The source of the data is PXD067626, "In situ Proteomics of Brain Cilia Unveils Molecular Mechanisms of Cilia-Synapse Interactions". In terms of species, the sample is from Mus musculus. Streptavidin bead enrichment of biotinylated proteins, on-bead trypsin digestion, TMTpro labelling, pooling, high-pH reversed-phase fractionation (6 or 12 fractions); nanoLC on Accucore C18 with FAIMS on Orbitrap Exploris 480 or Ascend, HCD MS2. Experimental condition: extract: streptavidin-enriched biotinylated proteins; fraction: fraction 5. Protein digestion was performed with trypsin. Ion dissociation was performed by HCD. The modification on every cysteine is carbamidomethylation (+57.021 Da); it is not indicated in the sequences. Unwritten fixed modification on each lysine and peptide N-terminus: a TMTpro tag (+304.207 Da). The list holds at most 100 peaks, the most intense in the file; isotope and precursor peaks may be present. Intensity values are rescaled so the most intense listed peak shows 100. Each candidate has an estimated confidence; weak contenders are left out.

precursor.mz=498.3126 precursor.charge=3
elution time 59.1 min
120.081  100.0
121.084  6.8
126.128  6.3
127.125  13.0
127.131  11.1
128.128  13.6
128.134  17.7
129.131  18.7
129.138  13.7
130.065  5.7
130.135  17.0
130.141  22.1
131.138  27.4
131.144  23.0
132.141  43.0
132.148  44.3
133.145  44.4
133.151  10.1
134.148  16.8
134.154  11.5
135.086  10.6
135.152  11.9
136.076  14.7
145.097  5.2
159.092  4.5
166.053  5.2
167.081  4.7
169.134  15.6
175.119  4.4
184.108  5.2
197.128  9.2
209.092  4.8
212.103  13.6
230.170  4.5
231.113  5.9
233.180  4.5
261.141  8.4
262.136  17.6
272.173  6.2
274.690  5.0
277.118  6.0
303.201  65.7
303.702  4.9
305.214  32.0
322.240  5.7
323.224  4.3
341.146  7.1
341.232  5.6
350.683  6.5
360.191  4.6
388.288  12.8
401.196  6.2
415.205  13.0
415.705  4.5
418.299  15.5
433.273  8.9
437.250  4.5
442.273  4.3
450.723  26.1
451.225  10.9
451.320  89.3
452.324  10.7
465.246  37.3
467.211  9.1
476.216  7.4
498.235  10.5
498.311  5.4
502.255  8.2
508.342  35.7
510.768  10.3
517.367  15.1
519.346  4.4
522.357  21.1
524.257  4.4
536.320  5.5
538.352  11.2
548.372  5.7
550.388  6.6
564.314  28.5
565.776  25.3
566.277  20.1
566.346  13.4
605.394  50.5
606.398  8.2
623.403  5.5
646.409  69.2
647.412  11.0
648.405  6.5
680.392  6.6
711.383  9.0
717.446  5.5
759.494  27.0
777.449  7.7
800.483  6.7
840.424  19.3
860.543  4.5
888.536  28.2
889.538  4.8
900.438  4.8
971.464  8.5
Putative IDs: {"LVEIEPGK": "99%"}
Mods: only the fixed ones
Monoisotopic mass: 1491.9158 Da
Precursor mass error: +0.1 ppm
Intensity explained: 55%
From protein: Ras-related protein Rab-39B (Rab39b, Q8BHC1)
Location: 49-56
Protein's organism: Mus musculus
Annotated peaks:
ion	m/z
reporter ion	126.128
reporter ion	127.125
reporter ion	127.131
reporter ion	128.128
reporter ion	128.134
reporter ion	129.131
reporter ion	129.138
reporter ion	130.135
reporter ion	130.141
reporter ion	131.138
reporter ion	131.144
reporter ion	132.141
reporter ion	132.148
reporter ion	133.145
reporter ion	133.151
reporter ion	134.148
reporter ion	134.154
reporter ion	135.152
y3++	303.201
y3++ 13C	303.702
whole tag	305.214
b1	418.299
y1	451.320
y1 13C	452.324
p+++	498.311
y2	508.342
b2	517.367
y3	605.394
y3 13C	606.398
b3	646.409
b3 13C	647.412
b4	759.494
a5	860.543
b5	888.536
b5 13C	889.538